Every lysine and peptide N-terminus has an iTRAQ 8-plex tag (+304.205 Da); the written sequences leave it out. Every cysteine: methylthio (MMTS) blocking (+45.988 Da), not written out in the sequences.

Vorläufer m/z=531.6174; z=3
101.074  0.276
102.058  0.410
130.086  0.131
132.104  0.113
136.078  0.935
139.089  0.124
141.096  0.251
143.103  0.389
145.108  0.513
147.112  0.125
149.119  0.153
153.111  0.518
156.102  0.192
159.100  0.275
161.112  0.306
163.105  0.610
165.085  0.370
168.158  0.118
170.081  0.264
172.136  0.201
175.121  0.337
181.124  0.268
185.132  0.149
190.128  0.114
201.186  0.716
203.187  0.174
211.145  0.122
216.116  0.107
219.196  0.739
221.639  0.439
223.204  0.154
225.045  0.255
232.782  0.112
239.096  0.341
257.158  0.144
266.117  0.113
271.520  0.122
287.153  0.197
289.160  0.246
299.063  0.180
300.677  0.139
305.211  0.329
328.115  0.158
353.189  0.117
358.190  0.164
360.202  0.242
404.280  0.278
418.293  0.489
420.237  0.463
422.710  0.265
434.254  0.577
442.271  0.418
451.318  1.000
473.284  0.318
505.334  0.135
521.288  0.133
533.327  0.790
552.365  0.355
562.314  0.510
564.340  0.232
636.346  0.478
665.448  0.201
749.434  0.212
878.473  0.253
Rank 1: HASDELYLGQR, probability 65% or HASDEIYLGQR, probability 30%
I/L variants: identical fragment masses.
Annotated peaks for the first candidate: 136.078 immonium Y, 636.346 y5, 221.639 b1 2+, 442.271 b1, 175.121 y1, 305.211 tag ion, 473.284 y4, 422.710 b5 2+, 878.473 y7, 360.202 y3, 749.434 y6, 358.190 b4 2+, 257.158 b2 2+, 300.677 b3 2+

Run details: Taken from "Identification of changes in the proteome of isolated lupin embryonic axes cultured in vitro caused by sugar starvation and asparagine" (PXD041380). The study's record names Lupinus albus and Lupinus mutabilis. Experimental condition: material: embryonic axes; time: 96 h in vitro culture; medium: Heller medium. Protein digestion was performed with trypsin. Instrument used: Q Exactive.